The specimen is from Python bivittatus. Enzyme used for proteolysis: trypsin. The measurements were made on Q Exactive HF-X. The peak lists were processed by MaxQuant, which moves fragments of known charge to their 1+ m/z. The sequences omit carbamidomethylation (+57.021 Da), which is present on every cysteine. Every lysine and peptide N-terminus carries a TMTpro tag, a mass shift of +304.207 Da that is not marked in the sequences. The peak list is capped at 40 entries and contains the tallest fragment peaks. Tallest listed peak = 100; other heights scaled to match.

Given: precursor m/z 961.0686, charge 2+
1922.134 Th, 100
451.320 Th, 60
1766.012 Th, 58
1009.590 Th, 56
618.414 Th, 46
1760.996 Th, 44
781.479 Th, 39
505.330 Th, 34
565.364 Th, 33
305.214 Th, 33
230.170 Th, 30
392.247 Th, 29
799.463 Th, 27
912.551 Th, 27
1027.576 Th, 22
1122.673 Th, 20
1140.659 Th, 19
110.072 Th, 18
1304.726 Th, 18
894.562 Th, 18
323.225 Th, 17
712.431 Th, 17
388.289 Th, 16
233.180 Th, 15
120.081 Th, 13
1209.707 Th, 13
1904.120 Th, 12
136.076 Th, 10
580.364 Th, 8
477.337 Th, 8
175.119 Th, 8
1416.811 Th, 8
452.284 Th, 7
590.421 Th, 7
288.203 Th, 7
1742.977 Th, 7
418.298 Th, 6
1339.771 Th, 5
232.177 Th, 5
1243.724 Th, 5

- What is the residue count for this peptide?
  11 amino acid residues.

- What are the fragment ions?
  451.320 y1 +K | 565.364 y2 +N | 712.431 y3 +F | 799.463 y4 +S | 912.551 y5 +L | 1027.576 y6 +D | 1140.659 y7 +L | 1416.811 y9 +LY | 392.247 b1 +S | 505.330 b2 +L | 618.414 b3 +L | 781.479 b4 +Y | 894.562 b5 +L | 1009.590 b6 +D | 1122.673 b7 +L | 1209.707 b8 +S | 477.337 a2 | 590.421 a3 | 120.081 imm F | 136.076 imm Y | 305.214 whole tag

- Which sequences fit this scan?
  SLLYLDLSFNK
Chance of being right: 99%

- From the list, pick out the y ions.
  y1, y2, y3, y4, y5, y6, y7 and y9.

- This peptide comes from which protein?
  Lumican (LUM, A0A9F2WFY0), residues 192 to 202.

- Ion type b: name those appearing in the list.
  b1, b2, b3, b4, b5, b6, b7 and b8.

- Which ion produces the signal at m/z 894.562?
  m/z 894.562 is assigned as b5, that is, the first 5 residues (SLLYL), charge 1+.